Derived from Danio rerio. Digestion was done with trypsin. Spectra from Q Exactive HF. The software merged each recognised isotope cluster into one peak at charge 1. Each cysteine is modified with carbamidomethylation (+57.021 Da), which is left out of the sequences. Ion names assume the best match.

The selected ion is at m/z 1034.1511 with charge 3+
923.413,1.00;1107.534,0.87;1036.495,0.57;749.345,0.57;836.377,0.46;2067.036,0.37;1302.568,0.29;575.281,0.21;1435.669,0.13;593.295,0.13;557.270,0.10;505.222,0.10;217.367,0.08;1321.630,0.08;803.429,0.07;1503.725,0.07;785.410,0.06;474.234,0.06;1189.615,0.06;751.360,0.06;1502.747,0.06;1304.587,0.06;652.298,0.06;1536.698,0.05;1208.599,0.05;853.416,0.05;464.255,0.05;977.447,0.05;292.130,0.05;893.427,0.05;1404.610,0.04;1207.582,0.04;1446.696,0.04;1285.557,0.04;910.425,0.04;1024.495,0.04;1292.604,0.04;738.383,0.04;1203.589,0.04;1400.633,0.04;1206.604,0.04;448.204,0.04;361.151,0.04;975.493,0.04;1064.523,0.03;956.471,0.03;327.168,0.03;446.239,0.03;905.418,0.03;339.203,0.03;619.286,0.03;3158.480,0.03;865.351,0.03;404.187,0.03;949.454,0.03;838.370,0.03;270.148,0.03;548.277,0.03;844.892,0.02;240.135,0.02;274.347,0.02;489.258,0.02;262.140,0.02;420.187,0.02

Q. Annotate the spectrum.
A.
262.140,y2
448.204,y4
505.222,y5
652.298,y6
749.345,y7
836.377,y8
923.413,y9
1036.495,y10
1107.534,y11
1206.604,y12
1321.630,y13
1435.669,y14
292.130,b3
593.295,b6
803.429,b8
361.151,b4-H2O
474.234,b5-H2O
575.281,b6-H2O

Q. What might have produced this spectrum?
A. FGSSITPLGDLNQDGYNDVAISSPFGGEDK - 0.99

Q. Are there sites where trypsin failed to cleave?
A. There are none.